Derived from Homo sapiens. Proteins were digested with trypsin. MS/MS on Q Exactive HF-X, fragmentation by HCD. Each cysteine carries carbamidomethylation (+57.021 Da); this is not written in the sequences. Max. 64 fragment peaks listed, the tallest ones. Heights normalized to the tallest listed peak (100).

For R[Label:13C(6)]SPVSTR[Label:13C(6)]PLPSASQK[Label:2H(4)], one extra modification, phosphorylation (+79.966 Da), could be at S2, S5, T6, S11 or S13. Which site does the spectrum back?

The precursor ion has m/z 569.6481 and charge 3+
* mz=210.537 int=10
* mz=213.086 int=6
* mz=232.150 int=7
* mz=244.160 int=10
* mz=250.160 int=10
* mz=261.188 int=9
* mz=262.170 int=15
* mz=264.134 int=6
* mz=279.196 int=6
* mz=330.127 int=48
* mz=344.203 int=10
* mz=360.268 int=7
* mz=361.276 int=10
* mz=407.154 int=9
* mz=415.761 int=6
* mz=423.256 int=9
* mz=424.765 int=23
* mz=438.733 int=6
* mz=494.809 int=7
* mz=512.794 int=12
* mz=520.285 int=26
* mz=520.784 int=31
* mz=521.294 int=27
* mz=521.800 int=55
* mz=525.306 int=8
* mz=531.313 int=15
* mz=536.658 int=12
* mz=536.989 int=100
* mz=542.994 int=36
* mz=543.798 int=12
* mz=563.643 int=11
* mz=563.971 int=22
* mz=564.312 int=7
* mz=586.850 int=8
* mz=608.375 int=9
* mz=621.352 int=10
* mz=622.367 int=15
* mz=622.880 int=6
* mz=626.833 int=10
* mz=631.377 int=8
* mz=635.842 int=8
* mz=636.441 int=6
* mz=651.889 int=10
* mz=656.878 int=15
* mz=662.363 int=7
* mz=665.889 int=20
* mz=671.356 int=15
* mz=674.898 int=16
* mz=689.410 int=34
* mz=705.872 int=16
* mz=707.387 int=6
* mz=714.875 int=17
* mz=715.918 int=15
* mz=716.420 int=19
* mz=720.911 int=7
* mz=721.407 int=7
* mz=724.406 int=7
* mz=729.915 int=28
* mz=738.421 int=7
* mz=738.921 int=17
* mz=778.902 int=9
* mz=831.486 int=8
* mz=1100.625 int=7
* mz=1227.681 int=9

S2, not S5, is consistent with b2 at 330.127 and y13++ at 689.410. A modification at S2 accounts for b2 at 330.127 and y13++ at 689.410, whereas one at T6 does not. A modification at S2 accounts for b2 at 330.127, b9++ at 543.798 and y13++ at 689.410, whereas one at S11 does not. S2 carries the modification: R[Label:13C(6)]S[Phospho]PVSTR[Label:13C(6)]PLPSASQK[Label:2H(4)].

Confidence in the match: 95%
Fragment matches:
* 536.989 = precursor-H3PO4+++
* 330.127 = b2
* 689.410 = y13++
* 729.915 = b14-H3PO4++
* 563.971 = precursor-NH3+++
* 665.889 = b13-H3PO4++
* 716.420 = y7-H2O
* 714.875 = b13++
* 705.872 = b13-H2O++
* 622.367 = b12-H3PO4++
* 262.170 = y2-NH3
* 671.356 = b12++
* 543.798 = b9++
* 563.643 = precursor-H2O+++
* 626.833 = b11-H2O++
* 621.352 = y6
* 778.902 = b14++
* 261.188 = y2-H2O
* 635.842 = b11++
* 586.850 = b11-H3PO4++
* 831.486 = y8
* 494.809 = b9-H3PO4++
* 232.150 = b2-H3PO4
* 662.363 = b12-H2O++
* 279.196 = y2
* 438.733 = b7++